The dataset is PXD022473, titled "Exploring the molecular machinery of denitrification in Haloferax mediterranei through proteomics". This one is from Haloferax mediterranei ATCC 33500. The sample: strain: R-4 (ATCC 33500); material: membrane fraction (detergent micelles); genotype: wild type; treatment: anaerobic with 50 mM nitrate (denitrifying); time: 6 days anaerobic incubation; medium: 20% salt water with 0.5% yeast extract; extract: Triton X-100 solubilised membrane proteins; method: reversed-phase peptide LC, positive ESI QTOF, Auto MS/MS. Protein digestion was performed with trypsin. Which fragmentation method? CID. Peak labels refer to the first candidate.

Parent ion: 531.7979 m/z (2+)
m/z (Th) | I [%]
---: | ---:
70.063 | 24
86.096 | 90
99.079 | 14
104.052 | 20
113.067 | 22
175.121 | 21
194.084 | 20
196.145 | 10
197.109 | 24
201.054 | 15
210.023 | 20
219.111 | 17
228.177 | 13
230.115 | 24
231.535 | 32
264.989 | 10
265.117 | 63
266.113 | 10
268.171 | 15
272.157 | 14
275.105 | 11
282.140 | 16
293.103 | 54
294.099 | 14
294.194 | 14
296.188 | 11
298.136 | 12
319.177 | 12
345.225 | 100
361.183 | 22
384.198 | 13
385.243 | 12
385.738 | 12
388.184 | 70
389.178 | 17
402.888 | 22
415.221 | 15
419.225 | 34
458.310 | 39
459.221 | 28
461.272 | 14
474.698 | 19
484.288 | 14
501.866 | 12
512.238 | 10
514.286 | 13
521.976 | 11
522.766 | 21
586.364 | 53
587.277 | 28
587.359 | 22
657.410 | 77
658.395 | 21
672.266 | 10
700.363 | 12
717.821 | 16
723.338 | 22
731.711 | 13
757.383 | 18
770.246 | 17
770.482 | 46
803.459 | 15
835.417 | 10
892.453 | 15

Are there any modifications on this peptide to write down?
No.

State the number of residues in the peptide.
Residue count: 9.

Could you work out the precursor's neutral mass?
The m/z less the proton mass (1.00728), all multiplied by 2, is 1061.581 Da.

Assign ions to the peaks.
86.10 [imm L/I], 175.12 [y1], 265.12 [a2], 275.11 [b2-H2O], 345.23 [y3], 388.18 [b3-H2O], 458.31 [y4], 459.22 [b4-H2O], 586.36 [y5], 587.28 [b5-H2O], 657.41 [y6], 700.36 [b6-H2O], 757.38 [b7-H2O], 770.48 [y7]

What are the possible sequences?
EYLAQIGLR - firm, 99%

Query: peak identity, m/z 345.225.
m/z 345.225 = y3; the last 3 residues (GLR), charge 1+.

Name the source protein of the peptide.
AAA ATPase (spoVK, I3R633), residues 206 to 214.